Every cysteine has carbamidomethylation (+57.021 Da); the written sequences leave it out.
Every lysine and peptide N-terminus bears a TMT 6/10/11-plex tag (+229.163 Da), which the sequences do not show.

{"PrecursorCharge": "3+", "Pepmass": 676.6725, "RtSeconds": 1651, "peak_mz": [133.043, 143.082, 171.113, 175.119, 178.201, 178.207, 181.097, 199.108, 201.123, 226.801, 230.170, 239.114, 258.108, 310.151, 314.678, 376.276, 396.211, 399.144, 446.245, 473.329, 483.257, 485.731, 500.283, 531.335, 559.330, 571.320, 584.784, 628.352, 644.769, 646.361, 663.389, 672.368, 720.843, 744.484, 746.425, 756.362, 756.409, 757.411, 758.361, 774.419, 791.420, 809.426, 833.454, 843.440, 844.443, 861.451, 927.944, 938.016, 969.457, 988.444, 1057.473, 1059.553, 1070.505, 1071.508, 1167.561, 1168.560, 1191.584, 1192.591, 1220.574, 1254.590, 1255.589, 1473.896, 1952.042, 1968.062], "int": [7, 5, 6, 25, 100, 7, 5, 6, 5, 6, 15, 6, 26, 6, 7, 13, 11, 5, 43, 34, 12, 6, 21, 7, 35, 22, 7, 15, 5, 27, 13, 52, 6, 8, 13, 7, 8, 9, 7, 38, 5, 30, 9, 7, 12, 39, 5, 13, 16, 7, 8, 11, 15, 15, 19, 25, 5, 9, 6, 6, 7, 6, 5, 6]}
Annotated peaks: 175.119 y1 +R | 500.283 y4 +PVE | 571.320 y5 +A | 672.368 y6 +T | 809.426 y7 +H | 969.457 y8 +C | 1070.505 y9 +T | 1167.561 y10 +P | 1254.590 y11 +S | 446.245 b2 +SE | 559.330 b3 +I | 646.361 b4 +S | 774.419 b5 +Q | 861.451 b6 +S | 1059.553 b8 +PT | 483.257 y4-NH3 | 791.420 y7-H2O | 396.211 y7-H2O²⁺ | 628.352 b4-H2O | 756.409 b5-H2O | 843.440 b6-H2O | 531.335 a3 | 746.425 a5 | 833.454 a6 | 171.113 PT-CO internal | 181.097 PT-H2O internal | 199.108 PT internal | 201.123 IS internal | 239.114 HT internal | 310.151 HTA internal | 399.144 TCH internal | 133.043 immonium C(cam) | 230.170 whole tag | 1071.508 y9 iso1 | 1168.560 y10 iso1 | 1255.589 y11 iso1
Peptide candidates: {"SEISQSPTCHTAPVER": 0.99}
Precursor error: +0.6 ppm
From protein: Zinc finger FYVE domain-containing protein 16 (Zfyve16, Q80U44)
Taxon: Mus musculus

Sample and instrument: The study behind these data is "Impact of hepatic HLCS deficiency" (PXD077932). The sample derives from Mus musculus. enzyme=trypsin. Acquisition: HCD on Orbitrap Fusion Lumos.